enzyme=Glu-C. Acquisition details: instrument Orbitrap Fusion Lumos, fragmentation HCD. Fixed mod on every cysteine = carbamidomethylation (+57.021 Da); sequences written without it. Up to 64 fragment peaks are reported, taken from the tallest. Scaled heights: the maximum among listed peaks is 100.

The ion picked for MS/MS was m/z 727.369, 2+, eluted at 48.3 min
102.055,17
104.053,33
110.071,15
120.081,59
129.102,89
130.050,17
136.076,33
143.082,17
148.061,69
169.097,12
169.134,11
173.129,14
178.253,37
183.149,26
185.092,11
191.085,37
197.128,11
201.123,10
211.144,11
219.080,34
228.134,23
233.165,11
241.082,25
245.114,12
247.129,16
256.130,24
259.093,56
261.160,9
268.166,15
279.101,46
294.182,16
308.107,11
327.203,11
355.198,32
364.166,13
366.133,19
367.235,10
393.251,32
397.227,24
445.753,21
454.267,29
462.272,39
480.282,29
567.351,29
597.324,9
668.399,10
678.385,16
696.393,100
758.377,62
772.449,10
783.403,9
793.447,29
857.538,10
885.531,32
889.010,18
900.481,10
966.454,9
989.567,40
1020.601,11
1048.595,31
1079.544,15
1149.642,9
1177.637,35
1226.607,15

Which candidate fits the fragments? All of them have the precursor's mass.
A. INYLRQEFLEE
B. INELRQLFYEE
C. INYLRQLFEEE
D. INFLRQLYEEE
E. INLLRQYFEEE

Answer: D (INFLRQLYEEE). Matched ions (b and y): 4 for A, 4 for B, 5 for C, 9 for D and 5 for E.

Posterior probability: 99%
Annotated peaks:
102.055	imm(E)
120.081	imm(F)
130.050	y1-H2O
136.076	imm(Y)
148.061	y1
228.134	b2
259.093	y2-H2O
772.449	b6
857.538	a7
885.531	b7
966.454	y7
1020.601	a8
1048.595	b8
1079.544	y8
1149.642	a9
1177.637	b9
1226.607	y9